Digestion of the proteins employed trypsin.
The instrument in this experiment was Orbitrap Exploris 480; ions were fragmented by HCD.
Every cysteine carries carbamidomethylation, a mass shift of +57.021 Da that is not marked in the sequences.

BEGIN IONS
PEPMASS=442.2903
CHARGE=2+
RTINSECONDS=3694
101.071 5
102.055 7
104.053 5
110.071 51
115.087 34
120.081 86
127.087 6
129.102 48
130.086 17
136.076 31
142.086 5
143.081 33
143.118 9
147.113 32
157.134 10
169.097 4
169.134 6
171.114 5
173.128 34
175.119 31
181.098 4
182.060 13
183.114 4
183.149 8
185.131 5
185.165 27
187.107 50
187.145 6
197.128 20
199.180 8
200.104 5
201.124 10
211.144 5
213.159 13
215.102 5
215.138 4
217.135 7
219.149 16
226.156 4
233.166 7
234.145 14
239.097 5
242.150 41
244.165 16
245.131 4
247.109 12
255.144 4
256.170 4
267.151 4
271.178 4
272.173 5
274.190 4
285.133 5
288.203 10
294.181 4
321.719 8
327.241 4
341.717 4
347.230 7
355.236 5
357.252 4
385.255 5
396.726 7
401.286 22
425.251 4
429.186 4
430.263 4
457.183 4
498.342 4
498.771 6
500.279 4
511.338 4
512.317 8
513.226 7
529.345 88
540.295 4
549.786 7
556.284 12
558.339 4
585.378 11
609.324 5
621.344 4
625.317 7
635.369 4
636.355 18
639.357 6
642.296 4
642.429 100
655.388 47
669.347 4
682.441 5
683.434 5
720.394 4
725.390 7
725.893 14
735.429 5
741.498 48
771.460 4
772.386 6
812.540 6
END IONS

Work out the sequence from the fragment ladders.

Precursor m/z 442.2903 at 2+ works out to 882.566 Da neutral mass.

We read the y series from the C-terminus, starting from water plus a proton (19.018):
y1 175.119: +156.101 = R
y2 288.203: +113.084 = L/I
y3 401.286: +113.083 = L/I
y4 529.345: +128.059 = Q
y5 642.429: +113.084 = L/I
y6 741.498: +99.069 = V
y7 812.540: +71.042 = A
Gap between the last y ion and the whole peptide (MH+): 71.03 = A

The b series goes from the N-terminus, and its starting value is a proton (1.007):
b2 143.081: +142.074 = perhaps A + A
b3 242.150: +99.069 = V
b4 355.236: +113.086 = L/I

The peptide in the match is AAVIQIIR, at 882.565 Da by calculation. The ladders do not distinguish L from I.

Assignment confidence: high
Marked peaks: 101.071 immonium Q, 115.087 a2, 143.081 b2, 175.119 y1, 242.150 b3, 271.178 y2-NH3, 288.203 y2, 321.719 y5++, 327.241 a4, 355.236 b4, 401.286 y3, 511.338 y4-H2O, 512.317 y4-NH3, 529.345 y4, 642.429 y5, 741.498 y6, 812.540 y7